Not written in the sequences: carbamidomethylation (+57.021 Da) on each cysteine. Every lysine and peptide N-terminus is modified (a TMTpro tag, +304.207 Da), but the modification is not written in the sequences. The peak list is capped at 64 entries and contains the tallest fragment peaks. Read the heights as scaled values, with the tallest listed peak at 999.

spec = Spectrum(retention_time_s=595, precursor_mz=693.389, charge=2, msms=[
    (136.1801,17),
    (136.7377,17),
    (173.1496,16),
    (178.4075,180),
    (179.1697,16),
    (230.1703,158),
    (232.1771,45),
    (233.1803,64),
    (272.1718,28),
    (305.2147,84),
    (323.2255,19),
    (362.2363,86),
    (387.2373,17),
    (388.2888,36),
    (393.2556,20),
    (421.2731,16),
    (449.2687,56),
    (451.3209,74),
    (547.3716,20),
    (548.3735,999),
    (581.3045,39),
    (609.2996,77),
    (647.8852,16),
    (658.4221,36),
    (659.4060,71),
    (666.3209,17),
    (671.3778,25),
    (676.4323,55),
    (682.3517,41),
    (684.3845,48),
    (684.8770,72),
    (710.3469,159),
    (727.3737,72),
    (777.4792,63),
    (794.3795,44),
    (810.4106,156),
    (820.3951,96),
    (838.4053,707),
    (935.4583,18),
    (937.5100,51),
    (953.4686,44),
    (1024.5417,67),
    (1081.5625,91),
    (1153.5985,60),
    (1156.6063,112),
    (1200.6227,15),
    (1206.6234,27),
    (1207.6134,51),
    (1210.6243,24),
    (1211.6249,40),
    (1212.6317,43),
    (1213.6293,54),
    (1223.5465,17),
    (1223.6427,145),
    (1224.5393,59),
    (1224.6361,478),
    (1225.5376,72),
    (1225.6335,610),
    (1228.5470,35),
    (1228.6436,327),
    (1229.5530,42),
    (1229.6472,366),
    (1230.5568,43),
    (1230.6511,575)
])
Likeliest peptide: GSCTQPK
Assignment confidence: near certain, 99%
Close rivals: n/a
Modifications: only the fixed ones
Formula: C46[13C]14H102N12[15N]4O18S
Calculated monoisotopic mass: 1384.7630 Da
Share of listed intensity explained: 42%
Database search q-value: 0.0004
Source protein: Lysine-specific demethylase 3A (KDM3A, Q9Y4C1)
Residues: 388-394
Neutral mass: 1384.763 Da
Order not shown by the fragments: none
Assignments:
y2 548.37
b5 838.41
b4 710.35
a5 810.41
b5-18 820.40
b1 362.24
cleaved tag 305.21
b3 609.30
y1 451.32
precursor-17(2+) 684.88
y3-17 659.41
y6 1024.54
y4 777.48
b2 449.27
y3 676.43
y5 937.51
precursor-18(2+) 684.38
a4 682.35
a3 581.30
y3-18 658.42
b6 935.46
a2 421.27

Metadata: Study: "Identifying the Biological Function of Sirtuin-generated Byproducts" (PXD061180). Sample from Homo sapiens. Sample conditions: strain: HCT116; material: cell lysate; extract: soluble fraction after 48-58 °C heat gradient; multiplexed treatments: water control, O-acetyl-ADP-ribose, ADP-ribose, nicotinamide, NAD, AMP (1 mM each). Proteins were subjected to digestion with trypsin. Instrument: Orbitrap Fusion Lumos, HCD.